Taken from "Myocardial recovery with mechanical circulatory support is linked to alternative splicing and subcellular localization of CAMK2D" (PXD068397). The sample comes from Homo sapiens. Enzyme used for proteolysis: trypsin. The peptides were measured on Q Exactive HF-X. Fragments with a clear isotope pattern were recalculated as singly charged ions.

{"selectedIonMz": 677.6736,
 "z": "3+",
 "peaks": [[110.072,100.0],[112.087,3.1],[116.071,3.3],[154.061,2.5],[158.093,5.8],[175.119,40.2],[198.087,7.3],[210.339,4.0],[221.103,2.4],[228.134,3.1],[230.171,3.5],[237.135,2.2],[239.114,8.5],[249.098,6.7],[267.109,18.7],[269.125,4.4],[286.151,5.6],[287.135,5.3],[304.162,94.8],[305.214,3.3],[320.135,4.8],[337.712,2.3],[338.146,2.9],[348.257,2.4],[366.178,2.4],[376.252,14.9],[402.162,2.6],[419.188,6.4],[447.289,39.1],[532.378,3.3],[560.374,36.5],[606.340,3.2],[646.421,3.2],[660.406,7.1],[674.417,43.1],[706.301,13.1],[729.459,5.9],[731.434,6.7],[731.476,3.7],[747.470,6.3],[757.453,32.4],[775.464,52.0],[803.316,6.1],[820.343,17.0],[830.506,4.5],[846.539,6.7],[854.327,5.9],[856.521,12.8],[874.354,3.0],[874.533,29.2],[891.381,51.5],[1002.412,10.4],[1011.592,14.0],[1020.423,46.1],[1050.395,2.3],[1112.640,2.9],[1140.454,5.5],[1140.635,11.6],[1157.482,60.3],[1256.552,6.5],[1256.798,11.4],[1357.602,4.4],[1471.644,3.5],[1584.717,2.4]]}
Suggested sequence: [+304.2071]-AALNTVHEANGTEDER
Chance of being right: 0.99
PTMs: a TMTpro tag on the N-terminus
Theoretical neutral mass: 2029.9990 Da
Error: +0.0 ppm
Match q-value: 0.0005
Measured neutral mass: 2029.999 Da
Labelled peaks: 175.119 (y1 +R), 304.162 (y2 +E), 419.188 (y3 +D), 706.301 (y6 +GTE), 820.343 (y7 +N), 891.381 (y8 +A), 1020.423 (y9 +E), 1157.482 (y10 +H), 1256.552 (y11 +V), 1357.602 (y12 +T), 1471.644 (y13 +N), 1584.717 (y14 +L), 376.252 (b1 +[+304.2071]-A), 447.289 (b2 +A), 560.374 (b3 +L), 674.417 (b4 +N), 775.464 (b5 +T), 874.533 (b6 +V), 1011.592 (b7 +H), 1140.635 (b8 +E), 606.340 (b9^2 +A), 158.093 (y1-17), 286.151 (y2-18), 287.135 (y2-17), 402.162 (y3-17), 803.316 (y7-17), 874.354 (y8-17), 1002.412 (y9-18), 1140.454 (y10-17), 757.453 (b5-18), 856.521 (b6-18), 348.257 (a1), 532.378 (a3), 646.421 (a4), 747.470 (a5), 846.539 (a6), 1112.640 (a8), 228.134 (internal LN), 237.135 (internal VH), 239.114 (internal HE-28), 249.098 (internal HE-18), 267.109 (internal HE), 320.135 (internal HEA-18), 338.146 (internal HEA), 366.178 (internal VHE), 110.072 (H immonium), 112.087 (R-17 immonium), 305.214 (whole tag)